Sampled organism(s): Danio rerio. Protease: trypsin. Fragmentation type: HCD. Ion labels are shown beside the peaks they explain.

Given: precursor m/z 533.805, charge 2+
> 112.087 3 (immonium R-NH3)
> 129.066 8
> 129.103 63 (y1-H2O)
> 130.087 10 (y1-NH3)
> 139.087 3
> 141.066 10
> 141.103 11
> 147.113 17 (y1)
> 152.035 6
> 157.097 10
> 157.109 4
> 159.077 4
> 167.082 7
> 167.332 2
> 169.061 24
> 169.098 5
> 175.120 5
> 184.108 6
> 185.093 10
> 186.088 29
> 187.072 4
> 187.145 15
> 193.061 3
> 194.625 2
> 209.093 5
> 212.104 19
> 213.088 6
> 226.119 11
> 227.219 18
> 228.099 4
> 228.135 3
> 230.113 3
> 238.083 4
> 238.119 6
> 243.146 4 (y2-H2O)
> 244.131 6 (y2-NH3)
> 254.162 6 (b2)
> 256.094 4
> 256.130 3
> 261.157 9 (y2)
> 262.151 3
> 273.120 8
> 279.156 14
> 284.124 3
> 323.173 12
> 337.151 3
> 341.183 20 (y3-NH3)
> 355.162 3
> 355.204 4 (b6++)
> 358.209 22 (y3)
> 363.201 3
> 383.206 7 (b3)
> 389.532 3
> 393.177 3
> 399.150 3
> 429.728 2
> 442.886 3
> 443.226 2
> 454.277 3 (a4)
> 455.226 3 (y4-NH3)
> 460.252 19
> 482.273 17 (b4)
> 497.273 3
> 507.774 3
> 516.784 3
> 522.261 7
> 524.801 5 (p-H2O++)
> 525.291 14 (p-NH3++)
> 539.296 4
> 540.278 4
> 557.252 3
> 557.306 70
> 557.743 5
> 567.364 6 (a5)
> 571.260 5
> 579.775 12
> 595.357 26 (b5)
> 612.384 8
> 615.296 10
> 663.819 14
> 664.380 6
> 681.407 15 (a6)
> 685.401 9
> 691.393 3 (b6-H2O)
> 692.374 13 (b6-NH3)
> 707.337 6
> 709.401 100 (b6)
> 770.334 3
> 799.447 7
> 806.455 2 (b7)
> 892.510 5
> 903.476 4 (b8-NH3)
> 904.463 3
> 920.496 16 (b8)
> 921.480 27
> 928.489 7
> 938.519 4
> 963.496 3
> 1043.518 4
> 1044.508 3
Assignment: RPEVLNPNK (0.99)
Theoretical neutral mass: 1065.5931 Da
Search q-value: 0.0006
From protein: Cytochrome b-c1 complex subunit Rieske, mitochondrial (uqcrfs1, A7MCR1)
Protein positions: 92-100
Observed mass: 1065.595 Da
Stretches of unproven order: R1-P2